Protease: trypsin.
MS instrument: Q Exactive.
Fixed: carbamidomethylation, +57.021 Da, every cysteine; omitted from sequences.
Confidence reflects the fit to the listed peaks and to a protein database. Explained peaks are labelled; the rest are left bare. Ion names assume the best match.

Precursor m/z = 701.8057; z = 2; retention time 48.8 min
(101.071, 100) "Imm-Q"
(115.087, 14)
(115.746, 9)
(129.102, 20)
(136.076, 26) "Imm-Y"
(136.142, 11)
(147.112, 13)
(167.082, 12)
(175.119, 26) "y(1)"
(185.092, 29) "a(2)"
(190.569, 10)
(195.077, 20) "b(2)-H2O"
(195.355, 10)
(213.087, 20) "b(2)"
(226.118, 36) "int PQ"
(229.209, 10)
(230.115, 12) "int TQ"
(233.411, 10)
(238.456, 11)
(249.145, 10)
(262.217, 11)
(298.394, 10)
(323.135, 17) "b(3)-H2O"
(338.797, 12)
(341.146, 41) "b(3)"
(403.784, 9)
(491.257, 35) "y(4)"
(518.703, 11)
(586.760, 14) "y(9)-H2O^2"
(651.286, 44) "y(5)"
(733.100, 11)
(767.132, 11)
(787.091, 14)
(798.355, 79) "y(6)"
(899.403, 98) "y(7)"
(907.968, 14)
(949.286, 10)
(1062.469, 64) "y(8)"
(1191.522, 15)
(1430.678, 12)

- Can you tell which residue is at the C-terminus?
  R, that is, arginine.

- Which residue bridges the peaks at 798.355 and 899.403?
  The observed gap, 101.048, agrees with the residue mass of threonine (T), 101.048.

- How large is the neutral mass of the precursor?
  The value is 1401.597 Da, the product of (m/z − 1.00728) and 2.

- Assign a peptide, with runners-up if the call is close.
  DPQYTFCSTQR
Chance of being right: 0.99

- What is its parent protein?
  Nuclear protein localization protein 4 homolog (nploc4, A0A8P4G364), residues 486 to 496.

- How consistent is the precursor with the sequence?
  A theoretical m/z of 701.8064 puts the error at -1.0 ppm.

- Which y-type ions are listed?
  y1, y4, y5, y6, y7 and y8.